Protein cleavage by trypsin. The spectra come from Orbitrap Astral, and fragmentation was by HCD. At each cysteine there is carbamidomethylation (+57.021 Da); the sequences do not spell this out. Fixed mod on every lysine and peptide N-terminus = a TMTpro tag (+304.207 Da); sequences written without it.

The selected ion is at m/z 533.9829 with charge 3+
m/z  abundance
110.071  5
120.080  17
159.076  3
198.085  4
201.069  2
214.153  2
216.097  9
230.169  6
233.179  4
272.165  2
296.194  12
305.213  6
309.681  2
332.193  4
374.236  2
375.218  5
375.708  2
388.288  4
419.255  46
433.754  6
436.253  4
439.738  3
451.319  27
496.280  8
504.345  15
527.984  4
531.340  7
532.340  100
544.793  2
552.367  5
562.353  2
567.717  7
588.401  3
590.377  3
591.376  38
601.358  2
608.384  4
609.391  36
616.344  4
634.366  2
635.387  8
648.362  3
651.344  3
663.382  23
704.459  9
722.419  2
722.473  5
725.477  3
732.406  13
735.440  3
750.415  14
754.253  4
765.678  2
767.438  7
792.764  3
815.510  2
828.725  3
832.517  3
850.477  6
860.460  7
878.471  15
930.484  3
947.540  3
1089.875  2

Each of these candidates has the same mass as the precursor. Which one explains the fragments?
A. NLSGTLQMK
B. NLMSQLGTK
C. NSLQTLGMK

NLMSQLGTK, listed as B. Matching b and y ions: 3 for A, 9 for B and 2 for C.

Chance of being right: 0.99
Annotation:
451.319 y1
552.367 y2
609.391 y3
722.473 y4
419.255 b1
532.340 b2
663.382 b3
750.415 b4
878.471 b5
591.376 y3-18
296.194 y3-18(2+)
704.459 y4-18
832.517 y5-18
732.406 b4-18
860.460 b5-18
504.345 a2
635.387 a3
722.419 a4
850.477 a5
527.984 precursor-18(3+)
159.076 internal GT
198.085 internal SQ-18
216.097 internal SQ
305.213 intact tag